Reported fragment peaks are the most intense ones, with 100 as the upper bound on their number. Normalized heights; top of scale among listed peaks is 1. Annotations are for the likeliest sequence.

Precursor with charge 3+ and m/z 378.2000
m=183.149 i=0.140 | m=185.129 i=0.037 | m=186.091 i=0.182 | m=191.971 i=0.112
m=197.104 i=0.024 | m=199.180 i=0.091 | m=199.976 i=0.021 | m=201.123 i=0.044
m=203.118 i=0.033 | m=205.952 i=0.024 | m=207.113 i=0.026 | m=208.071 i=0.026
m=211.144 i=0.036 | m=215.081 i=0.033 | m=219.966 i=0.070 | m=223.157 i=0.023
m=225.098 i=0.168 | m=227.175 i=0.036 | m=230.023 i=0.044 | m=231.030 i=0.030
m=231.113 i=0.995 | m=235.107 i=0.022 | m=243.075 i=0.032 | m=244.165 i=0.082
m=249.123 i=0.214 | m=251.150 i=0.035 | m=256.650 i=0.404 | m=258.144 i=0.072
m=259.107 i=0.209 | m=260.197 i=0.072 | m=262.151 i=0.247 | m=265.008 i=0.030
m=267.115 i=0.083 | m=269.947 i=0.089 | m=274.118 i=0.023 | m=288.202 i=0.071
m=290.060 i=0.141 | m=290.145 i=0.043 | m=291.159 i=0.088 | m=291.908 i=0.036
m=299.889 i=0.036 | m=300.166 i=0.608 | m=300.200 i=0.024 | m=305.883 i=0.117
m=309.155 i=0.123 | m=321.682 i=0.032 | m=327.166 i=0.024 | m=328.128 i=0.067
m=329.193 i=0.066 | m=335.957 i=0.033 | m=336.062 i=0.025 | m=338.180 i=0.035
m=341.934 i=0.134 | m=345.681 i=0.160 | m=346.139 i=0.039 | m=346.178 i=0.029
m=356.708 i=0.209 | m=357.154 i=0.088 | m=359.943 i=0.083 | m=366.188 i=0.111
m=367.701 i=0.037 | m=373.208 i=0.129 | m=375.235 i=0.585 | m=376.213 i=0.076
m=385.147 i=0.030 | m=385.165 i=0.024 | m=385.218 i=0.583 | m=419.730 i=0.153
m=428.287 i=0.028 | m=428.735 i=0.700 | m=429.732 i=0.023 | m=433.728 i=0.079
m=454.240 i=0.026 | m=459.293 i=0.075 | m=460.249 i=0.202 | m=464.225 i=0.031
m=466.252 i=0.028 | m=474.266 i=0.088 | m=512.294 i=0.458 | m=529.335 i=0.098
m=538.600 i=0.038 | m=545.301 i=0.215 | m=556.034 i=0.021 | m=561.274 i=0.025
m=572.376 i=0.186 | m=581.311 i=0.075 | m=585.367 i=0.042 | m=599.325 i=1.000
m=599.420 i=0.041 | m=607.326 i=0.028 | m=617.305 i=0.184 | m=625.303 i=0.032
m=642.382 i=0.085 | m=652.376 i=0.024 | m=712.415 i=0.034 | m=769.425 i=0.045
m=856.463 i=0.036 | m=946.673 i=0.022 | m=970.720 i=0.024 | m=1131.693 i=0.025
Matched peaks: 262.151 = y2+ | 375.235 = y3+ | 512.294 = y4+ | 256.650 = y4++ | 599.325 = y5+ | 300.166 = y5++ | 712.415 = y6+ | 356.708 = y6++ | 769.425 = y7+ | 385.218 = y7++ | 856.463 = y8+ | 428.735 = y8++ | 581.311 = y5-H2O+ | 291.159 = y5-H2O++ | 376.213 = y7-H2O++ | 419.730 = y8-H2O++ | 259.107 = b2-H2O+ | 346.139 = b3-H2O+ | 249.123 = a2+ | 197.104 = internal SH-CO | 201.123 = internal LS | 207.113 = internal FS-CO | 223.157 = internal HL-CO | 225.098 = internal SH | 235.107 = internal FS | 251.150 = internal HL | 258.144 = internal SGL | 338.180 = internal LSH
Leading candidate: EFSGLSHLSR
Confidence in the match: 0.99
Elemental formula: C49H77N15O16
Calculated monoisotopic mass: 1131.5673 Da
Explained intensity: 52%
Organism: Homo sapiens
Neutral mass: 1131.578 Da

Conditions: Source organism: Homo sapiens. Recorded for this sample: material: exosomes (extracellular vesicles) from AML blasts; clinical group: acute myeloid leukemia; method: LC-MS/MS, Q Exactive. Protease: trypsin. Precursors were fragmented using HCD.